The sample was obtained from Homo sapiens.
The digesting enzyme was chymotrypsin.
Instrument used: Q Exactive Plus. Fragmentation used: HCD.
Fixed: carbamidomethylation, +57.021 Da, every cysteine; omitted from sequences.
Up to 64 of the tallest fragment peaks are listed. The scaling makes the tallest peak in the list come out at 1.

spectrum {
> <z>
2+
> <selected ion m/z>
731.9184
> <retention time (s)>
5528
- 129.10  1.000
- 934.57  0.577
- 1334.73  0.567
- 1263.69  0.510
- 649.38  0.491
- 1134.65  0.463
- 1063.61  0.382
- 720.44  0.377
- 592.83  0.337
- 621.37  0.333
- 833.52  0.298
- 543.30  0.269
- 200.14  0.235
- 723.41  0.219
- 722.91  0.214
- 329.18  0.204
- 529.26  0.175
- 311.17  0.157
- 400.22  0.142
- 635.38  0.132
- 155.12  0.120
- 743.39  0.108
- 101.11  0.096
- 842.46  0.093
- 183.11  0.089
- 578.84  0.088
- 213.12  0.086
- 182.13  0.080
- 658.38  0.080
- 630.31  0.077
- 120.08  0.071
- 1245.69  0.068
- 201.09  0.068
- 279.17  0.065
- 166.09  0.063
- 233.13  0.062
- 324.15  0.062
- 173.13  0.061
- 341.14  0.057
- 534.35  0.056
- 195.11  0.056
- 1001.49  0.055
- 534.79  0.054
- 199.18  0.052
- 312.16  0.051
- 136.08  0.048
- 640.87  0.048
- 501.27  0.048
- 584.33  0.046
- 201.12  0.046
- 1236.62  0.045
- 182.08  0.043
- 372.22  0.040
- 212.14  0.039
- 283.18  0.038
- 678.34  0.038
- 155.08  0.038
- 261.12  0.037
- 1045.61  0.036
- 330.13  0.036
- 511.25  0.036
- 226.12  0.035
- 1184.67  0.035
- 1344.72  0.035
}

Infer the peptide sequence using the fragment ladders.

Precursor m/z = 731.9184, charge = 2+, neutral mass = 1461.822 Da.

y ladder, starting at 19.018 for water plus a proton, read from the C-terminus:
y1 166.09: +147.07 = F
y2 279.17: +113.08 = L/I
y ion 621.37: +342.20 = a mass that would fit R + W
y ion 720.44: +99.07 = V
y ion 833.52: +113.08 = L/I
y ion 934.57: +101.05 = T
y ion 1063.61: +129.04 = E
y ion 1134.65: +71.04 = A
y ion 1263.69: +129.04 = E
y ion 1334.73: +71.04 = A
Remaining mass between the last y ion and MH+: 128.10 = K

b-ion series, N-terminus onward, starting at 1.007 (a proton):
b2 200.14: +199.13 = a mass that would fit A + K
b3 329.18: +129.04 = E
b4 400.22: +71.04 = A
b5 529.26: +129.04 = E
b6 630.31: +101.05 = T
b7 743.39: +113.08 = L/I
b8 842.46: +99.07 = V
b ion 1184.67: +342.21 = an unread stretch
Step from the final b ion to the whole peptide (MH+ - H2O): 260.15 = a mass that would fit F + L/I

The steps fix KAEAETLV[342.21 Da]LF, where a mass stands for residues that they leave open. I and L are not distinguished.

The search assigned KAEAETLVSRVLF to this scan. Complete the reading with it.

SRV accounts for the 342.21 gap (calc. 342.202).
Peptide mass: 1461.819 Da (calculated).

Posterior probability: 99%
Peaks accounted for: {"a(1)+": 101.11, "F immonium": 120.08, "y(1)+": 166.09, "b(2)-H2O+": 182.13, "b(2)-NH3+": 183.11, "b(2)+": 200.14, "internal AE": 201.09, "y(2)+": 279.17, "b(3)-H2O+": 311.17, "b(3)-NH3+": 312.16, "b(3)+": 329.18, "internal EAE": 330.13, "a(4)+": 372.22, "b(4)+": 400.22, "a(5)+": 501.27, "b(5)-H2O+": 511.25, "b(5)+": 529.26, "b(10)-NH3++": 534.79, "b(10)++": 543.30, "b(11)++": 592.83, "y(5)+": 621.37, "b(6)+": 630.31, "b(12)-NH3++": 640.87, "b(12)++": 649.38, "y(6)+": 720.44, "precursor-H2O++": 722.91, "precursor-NH3++": 723.41, "b(7)+": 743.39, "y(7)+": 833.52, "b(8)+": 842.46, "y(8)+": 934.57, "y(9)-H2O+": 1045.61, "y(9)+": 1063.61, "y(10)+": 1134.65, "b(11)+": 1184.67, "y(11)-H2O+": 1245.69, "y(11)+": 1263.69, "y(12)+": 1334.73}